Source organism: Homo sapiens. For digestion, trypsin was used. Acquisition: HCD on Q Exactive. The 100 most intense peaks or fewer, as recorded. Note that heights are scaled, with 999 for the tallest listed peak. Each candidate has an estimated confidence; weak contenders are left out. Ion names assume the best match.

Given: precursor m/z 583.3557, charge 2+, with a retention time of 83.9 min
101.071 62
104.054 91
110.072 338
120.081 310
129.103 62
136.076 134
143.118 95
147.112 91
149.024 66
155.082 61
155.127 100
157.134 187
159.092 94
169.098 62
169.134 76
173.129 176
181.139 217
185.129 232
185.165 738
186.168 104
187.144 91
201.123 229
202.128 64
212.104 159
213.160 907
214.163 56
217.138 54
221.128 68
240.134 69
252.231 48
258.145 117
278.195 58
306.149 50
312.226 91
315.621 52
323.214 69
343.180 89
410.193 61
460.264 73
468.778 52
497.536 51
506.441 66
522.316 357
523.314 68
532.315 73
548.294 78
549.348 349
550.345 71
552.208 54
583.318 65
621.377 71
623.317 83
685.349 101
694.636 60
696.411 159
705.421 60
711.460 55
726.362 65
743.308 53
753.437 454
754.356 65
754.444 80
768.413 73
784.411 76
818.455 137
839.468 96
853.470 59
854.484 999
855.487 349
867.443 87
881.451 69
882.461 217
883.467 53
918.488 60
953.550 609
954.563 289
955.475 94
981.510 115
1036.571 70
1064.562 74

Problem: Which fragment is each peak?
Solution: 181.139 is y1 | 549.348 is y5 | 696.411 is y6 | 753.437 is y7 | 854.484 is y8 | 953.550 is y9 | 213.160 is b2 | 312.226 is b3 | 532.315 is y5-NH3 | 185.165 is a2 | 169.098 is internal PA | 173.129 is internal VT-CO | 201.123 is internal VT | 240.134 is internal VTG-H2O | 258.145 is internal VTG | 120.081 is imm(F) | 186.168 is a2 isotope | 202.128 is internal VT isotope | 214.163 is b2 isotope | 754.444 is y7 isotope | 855.487 is y8 isotope

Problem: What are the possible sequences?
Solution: VLVTGFPASLR(+6.02) (confident)

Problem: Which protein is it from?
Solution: Interferon-induced 35 kDa protein (IFI35, P80217), residues 135 to 145.

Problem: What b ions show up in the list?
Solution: b2 and b3.

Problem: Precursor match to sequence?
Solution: That is an error of +0.5 ppm, since the calculated m/z is 583.3554.

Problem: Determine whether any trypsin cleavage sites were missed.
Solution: No missed cleavages.